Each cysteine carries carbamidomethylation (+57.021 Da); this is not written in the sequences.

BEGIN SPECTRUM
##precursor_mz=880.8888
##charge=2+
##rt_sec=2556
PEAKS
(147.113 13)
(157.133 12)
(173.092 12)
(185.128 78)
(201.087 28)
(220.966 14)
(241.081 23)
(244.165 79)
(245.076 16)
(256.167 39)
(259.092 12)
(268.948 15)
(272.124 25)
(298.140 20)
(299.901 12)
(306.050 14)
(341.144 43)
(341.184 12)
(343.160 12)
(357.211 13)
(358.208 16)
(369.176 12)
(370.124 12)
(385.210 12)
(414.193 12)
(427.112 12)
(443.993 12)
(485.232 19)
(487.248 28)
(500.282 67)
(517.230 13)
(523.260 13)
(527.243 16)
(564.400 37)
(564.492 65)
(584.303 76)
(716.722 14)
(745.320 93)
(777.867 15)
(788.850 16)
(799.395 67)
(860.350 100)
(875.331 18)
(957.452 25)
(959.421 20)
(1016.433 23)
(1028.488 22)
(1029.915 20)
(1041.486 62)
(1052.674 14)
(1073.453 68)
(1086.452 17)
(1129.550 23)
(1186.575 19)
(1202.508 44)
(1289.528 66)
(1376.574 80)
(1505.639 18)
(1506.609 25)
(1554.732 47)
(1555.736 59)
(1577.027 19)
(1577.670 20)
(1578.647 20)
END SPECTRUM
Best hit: IAAESSENVDCPEN(+0.98)PK, likely, 80% / IAAESSEN(+0.98)VDCPENPK, unlikely, 20%
Taxon: Homo sapiens
Neutral mass: 1759.763 Da
Interpreted peaks for the first candidate:
y1	147.11
y2	244.17
y6	745.32
y7	860.35
y8	959.42
y9	1073.45
y10	1202.51
y11	1289.53
y12	1376.57
b2	185.13
b3	256.17
b4	385.21
b10	1016.43
y3-H2O	341.18
a2	157.13
a4	357.21
AAE internal	272.12
ENV internal	343.16

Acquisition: The origin of the sample is Homo sapiens. Recorded for this sample: strain: NB4; material: cells; medium: RPMI-1640; method: label-free nanoLC-MS/MS, Q Exactive, Top10 HCD. Cleaved with trypsin. Dissociation method: HCD.